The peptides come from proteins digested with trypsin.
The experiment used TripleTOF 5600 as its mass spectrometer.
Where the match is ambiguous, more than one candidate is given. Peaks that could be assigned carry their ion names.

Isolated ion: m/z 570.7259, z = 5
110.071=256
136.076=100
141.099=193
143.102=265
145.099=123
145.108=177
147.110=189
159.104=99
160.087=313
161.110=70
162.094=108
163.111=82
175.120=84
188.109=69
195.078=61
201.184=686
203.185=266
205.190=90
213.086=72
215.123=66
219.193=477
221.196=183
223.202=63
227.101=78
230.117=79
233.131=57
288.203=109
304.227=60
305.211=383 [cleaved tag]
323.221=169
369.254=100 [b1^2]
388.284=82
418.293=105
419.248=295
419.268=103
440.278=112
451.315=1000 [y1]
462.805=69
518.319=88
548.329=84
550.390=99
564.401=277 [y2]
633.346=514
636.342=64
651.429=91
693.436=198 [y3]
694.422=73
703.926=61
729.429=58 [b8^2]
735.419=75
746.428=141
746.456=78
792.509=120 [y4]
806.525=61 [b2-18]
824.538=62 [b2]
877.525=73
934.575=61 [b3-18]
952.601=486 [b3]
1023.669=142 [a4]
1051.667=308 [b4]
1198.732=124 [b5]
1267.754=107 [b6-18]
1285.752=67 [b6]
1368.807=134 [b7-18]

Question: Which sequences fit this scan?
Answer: (itraq8)-K(itraq8)SQVFSTAADGQTQVEIK(itraq8) (99%)
Looks chimeric with: (itraq8)-NVDILK(itraq8)DPETVK(itraq8) [z=4] - b2 518.319, b3 633.346, y3 651.429, b4 746.428, y5 877.525